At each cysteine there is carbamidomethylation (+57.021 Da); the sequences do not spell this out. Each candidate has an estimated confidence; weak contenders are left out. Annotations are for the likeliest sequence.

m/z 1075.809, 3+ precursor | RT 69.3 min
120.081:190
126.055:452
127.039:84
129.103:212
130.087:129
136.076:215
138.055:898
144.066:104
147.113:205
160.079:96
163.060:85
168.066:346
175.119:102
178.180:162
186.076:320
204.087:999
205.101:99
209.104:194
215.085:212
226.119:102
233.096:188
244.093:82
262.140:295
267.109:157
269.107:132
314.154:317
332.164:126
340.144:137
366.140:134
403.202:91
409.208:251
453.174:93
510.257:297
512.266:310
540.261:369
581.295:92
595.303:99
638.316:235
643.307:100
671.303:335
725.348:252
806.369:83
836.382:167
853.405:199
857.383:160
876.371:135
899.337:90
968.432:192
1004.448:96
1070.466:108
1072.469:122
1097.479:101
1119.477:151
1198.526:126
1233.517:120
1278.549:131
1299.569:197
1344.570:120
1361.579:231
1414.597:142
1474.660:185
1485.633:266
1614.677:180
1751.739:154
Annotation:
147.113 → y1
262.140 → y2
409.208 → y3
510.257 → y4
581.295 → y5
638.316 → y6
725.348 → y7
853.405 → y8
968.432 → y9
1097.479 → y10
1198.526 → y11
1299.569 → y12
1414.597 → y13
1485.633 → y14
1614.677 → y15
1751.739 → y16
876.371 → y16++
233.096 → b2
332.164 → b3
403.202 → b4
540.261 → b5
671.303 → b6
857.383 → b7
1004.448 → b8
1119.477 → b9
1233.517 → b10
1361.579 → b11
1474.660 → b12
806.369 → b13++
129.103 → y1-H2O
130.087 → y1-NH3
836.382 → y8-NH3
215.085 → b2-H2O
314.154 → b3-H2O
205.101 → a2
512.266 → a5
643.307 → a6
209.104 → internal AH
244.093 → internal DQ
267.109 → internal HE
269.107 → internal HM
340.144 → internal AHM
453.174 → internal HEAD
120.081 → immonium F
Putative peptide: MTVAHMWFDNQIHEADTTEDQSGATFDK
Confidence in the match: near certain
Lower-ranked matches: -
Elemental formula: C138H201N37O49S2
Monoisotopic mass: 3224.3815 Da
Backbone bonds with an ion: 26 of 27
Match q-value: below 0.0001
Measured neutral mass: 3224.405 Da
Residues the ladder does not order: M1-T2

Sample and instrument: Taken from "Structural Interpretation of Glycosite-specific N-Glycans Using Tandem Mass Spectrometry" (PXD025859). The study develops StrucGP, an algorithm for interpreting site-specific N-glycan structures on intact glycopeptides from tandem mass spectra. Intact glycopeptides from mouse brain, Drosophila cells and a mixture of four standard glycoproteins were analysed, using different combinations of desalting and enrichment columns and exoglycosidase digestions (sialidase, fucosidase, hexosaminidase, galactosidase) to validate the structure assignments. Proteolysis was carried out with trypsin. Which instrument and fragmentation? Orbitrap Fusion Lumos and HCD.